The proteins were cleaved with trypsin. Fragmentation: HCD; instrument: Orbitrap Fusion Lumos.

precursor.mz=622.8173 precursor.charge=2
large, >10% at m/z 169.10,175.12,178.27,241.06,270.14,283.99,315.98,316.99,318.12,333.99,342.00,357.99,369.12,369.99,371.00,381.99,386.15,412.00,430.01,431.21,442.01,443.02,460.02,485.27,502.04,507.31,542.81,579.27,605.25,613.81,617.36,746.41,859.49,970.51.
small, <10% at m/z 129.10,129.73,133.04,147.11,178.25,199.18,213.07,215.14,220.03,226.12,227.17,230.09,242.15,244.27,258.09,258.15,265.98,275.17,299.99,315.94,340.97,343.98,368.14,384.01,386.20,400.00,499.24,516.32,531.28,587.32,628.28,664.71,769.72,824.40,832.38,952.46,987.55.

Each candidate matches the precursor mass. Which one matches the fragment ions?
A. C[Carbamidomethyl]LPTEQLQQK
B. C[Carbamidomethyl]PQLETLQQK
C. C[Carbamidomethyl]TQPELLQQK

B, sequence C[Carbamidomethyl]PQLETLQQK. The matched b and y ions number 4 for A, 12 for B and 4 for C.

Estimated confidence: 0.99
Labelled peaks:
- y1-H2O, 129.10
- a1, 133.04
- y1, 147.11
- a2, 230.09
- b2, 258.09
- y2-NH3, 258.15
- y2, 275.17
- b3-H2O, 368.14
- b3-NH3, 369.12
- b3, 386.15
- y3-NH3, 386.20
- y8-H2O^2+, 485.27
- b4, 499.24
- y4, 516.32
- y9^2+, 542.81
- p-H2O^2+, 613.81
- y5, 617.36
- b5, 628.28
- y6, 746.41
- b7-H2O, 824.40
- y7, 859.49
- b8-H2O, 952.46
- y8-NH3, 970.51
- y8, 987.55